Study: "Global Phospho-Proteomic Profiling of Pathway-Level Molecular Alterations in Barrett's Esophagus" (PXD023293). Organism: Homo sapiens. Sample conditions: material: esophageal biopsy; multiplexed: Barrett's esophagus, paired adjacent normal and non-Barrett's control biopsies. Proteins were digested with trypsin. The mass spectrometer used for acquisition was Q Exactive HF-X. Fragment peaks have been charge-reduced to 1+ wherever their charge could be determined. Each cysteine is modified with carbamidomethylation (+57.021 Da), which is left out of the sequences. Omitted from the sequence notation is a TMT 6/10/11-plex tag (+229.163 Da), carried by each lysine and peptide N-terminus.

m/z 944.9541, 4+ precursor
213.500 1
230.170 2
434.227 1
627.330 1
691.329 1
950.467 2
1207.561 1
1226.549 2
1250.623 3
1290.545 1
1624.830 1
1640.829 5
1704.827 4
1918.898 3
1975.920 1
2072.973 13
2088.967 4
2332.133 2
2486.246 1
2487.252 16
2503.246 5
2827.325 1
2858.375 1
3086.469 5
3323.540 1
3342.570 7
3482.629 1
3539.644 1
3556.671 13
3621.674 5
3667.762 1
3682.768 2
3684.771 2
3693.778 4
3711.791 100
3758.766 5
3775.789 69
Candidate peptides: no confident match
Measured neutral mass: 3775.787 Da